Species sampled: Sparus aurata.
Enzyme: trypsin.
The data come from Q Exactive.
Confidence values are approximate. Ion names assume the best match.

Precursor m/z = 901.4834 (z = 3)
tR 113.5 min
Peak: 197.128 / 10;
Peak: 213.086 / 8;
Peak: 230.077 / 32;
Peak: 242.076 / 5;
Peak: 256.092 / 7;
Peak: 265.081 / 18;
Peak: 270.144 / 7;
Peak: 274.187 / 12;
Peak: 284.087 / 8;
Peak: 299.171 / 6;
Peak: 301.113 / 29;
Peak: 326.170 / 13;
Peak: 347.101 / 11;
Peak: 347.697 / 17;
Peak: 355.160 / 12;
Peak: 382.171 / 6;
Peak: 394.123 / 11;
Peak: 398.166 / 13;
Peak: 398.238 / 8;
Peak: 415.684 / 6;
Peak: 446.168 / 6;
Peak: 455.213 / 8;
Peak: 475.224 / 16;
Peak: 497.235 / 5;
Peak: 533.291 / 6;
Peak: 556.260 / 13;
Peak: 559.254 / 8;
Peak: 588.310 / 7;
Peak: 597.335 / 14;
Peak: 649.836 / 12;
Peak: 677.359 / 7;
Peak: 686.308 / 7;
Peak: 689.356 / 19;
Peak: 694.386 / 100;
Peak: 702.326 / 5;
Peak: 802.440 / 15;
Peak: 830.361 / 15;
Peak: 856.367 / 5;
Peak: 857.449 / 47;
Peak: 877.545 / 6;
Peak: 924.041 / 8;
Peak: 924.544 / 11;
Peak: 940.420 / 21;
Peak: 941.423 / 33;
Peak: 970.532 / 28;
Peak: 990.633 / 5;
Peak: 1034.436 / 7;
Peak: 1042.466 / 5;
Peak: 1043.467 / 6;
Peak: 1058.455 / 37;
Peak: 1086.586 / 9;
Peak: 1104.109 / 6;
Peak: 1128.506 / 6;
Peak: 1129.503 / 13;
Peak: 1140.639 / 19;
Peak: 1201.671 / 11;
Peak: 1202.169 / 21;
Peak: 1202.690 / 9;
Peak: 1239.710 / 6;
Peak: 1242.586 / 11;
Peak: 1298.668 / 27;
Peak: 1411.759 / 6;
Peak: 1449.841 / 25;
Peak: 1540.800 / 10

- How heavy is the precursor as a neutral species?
  Applying (m/z − 1.00728) × 3 yields 2701.428 Da.

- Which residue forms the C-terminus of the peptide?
  R = arginine.

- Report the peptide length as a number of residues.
  25 residues.

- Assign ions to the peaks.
  y2 +VR 274.187, y5 +PPE 597.335, y5++ 299.171, y6 +P 694.386, y6++ 347.697, y7 +Y 857.449, y8 +I 970.532, y10 +GI 1140.639, y11 +V 1239.710, y13 +PI 1449.841, y17++ 924.041, y22++ 1201.671, b2 +ND 230.077, b3 +A 301.113, b4 +P 398.166, b5 +V 497.235, b8 +EET 856.367, y6-NH3 677.359, b3-NH3 284.087, internal-PV 197.128, internal-TPA 270.144, internal-PVE 326.170, internal-PATK 398.238, internal-PVEE 455.213, internal-PVEET 556.260, y17++ isotope 924.544, y22++ isotope 1202.169

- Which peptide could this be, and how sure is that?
  1. NDAPVEETPATKPIVGIIYPPPEVR - 99%